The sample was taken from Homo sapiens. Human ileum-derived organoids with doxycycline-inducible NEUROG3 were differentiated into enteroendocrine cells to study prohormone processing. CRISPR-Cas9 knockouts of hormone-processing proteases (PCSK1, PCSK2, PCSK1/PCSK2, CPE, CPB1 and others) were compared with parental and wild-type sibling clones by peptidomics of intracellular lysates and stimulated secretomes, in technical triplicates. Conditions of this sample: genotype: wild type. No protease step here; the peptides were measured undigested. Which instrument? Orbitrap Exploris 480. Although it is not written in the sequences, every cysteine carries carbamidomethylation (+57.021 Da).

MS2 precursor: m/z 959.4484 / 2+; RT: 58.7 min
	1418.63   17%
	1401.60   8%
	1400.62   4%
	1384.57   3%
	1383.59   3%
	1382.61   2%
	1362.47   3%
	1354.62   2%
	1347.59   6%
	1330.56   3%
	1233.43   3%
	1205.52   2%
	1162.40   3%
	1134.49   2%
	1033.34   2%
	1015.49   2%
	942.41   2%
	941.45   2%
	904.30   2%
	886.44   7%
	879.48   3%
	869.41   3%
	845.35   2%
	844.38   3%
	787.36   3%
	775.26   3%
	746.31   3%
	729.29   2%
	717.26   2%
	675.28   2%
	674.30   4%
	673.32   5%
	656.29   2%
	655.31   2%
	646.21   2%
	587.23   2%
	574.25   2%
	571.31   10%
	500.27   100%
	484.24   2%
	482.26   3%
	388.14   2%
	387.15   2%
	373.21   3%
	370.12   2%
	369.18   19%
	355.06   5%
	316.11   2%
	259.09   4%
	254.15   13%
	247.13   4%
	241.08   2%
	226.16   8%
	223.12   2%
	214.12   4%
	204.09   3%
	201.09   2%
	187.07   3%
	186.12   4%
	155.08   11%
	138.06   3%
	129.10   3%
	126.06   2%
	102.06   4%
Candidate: NVSTGDVNVEM(+15.99)NAAPGVDL
Confidence: 90%
Alternatives: -
Modifications: oxidation on M11; Calculated mass: 1916.8786 Da; Precursor mass error: +1.9 ppm; Explained intensity: 69%; Bond coverage: 8 of 18; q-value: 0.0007; Source protein: Keratin, type I cytoskeletal 10 (KRT10, P13645); Location: 296-314
Peaks accounted for:
| m/z | ion |
|---|---|
| 500.27 | y5 |
| 369.18 | internal PGVD |
| 1418.63 | b14 |
| 254.15 | internal PGV |
| 155.08 | internal PG |
| 571.31 | y6 |
| 1401.60 | b14-NH3 |
| 886.44 | b9 |
| 1347.59 | b13 |
| 673.32 | b7 |
| 102.06 | imm(E) |
| 247.13 | y2 |
| 214.12 | b2 |
| 1400.62 | b14-H2O |
| 186.12 | a2 |
| 787.36 | b8 |
| 482.26 | y5-H2O |
| 869.41 | b9-NH3 |
| 1330.56 | b13-NH3 |
| 574.25 | b6 |
| 1354.62 | b14-CH4SO |
| 656.29 | b7-NH3 |
| 655.31 | b7-H2O |